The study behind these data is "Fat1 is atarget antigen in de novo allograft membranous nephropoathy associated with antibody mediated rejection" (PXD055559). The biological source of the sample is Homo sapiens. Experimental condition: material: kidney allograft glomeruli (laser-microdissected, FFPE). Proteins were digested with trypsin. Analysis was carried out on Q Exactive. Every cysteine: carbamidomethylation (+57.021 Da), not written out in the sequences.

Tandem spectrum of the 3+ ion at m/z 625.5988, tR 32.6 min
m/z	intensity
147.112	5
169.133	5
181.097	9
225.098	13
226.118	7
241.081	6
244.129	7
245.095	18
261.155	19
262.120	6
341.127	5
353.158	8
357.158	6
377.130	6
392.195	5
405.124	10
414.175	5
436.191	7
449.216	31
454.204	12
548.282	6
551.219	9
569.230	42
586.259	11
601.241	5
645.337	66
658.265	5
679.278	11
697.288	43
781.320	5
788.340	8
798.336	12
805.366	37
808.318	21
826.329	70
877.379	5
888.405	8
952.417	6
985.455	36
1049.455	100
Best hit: HSQTDQEPM[Oxidation]CPVGMNK
Estimated probability: 99%
Modified residues: oxidation on M9
Error: -0.6 ppm
Intensity explained: 89%
Taxon: Homo sapiens
Observed mass: 1873.775 Da
Order not fixed by the main ion series: H1-S2, P8-M9
Assignments: y1 (147.112), y2 (261.155), y3 (392.195), y4 (449.216), y5 (548.282), y6 (645.337), y7 (805.366), y9 (1049.455), b2 (225.098), b3 (353.158), b4 (454.204), b5 (569.230), b6 (697.288), b7 (826.329), y2-NH3 (244.129), y7-NH3 (788.340), y8-CH4SO (888.405), y9-CH4SO (985.455), b4-H2O (436.191), b5-H2O (551.219), b6-H2O (679.278), b7-H2O (808.318), a7 (798.336), internal-PM[Oxidation] (245.095), internal-CPV (357.158), internal-PM[Oxidation]C (405.124), internal-PM[Oxidation]CPV (601.241), internal-PM[Oxidation]CPVG (658.265)